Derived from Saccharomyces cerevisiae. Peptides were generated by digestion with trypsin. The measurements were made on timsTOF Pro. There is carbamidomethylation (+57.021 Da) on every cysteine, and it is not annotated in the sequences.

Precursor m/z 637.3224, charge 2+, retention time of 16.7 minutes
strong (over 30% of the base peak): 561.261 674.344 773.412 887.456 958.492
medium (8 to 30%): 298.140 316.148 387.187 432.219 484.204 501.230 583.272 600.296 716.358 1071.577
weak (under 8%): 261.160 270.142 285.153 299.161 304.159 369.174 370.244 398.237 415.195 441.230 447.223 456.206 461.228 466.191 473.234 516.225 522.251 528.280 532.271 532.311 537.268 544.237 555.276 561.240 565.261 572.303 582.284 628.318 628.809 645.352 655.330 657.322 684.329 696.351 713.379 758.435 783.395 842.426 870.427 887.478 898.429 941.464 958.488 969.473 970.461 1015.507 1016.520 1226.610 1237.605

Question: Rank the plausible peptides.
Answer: {"DSLANVLEQER": 0.99}

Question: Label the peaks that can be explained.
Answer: {"285.15": "internal ANV", "298.14": "b3-H2O", "304.16": "y2", "316.15": "b3", "369.17": "b4-H2O", "387.19": "b4", "398.24": "internal LANV", "415.20": "y3-NH3", "432.22": "y3", "473.23": "a5", "484.20": "b5-NH3", "501.23": "b5", "544.24": "y4-NH3", "561.26": "y4", "572.30": "a6", "582.28": "b6-H2O", "583.27": "b6-NH3", "600.30": "b6", "628.32": "precursor-H2O++", "628.81": "precursor-NH3++", "657.32": "y5-NH3", "674.34": "y5", "696.35": "b7-NH3", "713.38": "b7", "773.41": "y6", "842.43": "b8", "870.43": "y7-NH3", "887.46": "y7", "941.46": "y8-NH3", "958.49": "y8", "1071.58": "y9"}

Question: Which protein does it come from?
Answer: NPC intracellular sterol transporter 1-related protein 1 (NCR1, Q12200), residues 831 to 841.

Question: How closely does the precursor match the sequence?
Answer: Compared with the calculated m/z (637.3228), the error amounts to -0.6 ppm.

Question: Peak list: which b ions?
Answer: b3, b4, b5, b6, b7 and b8.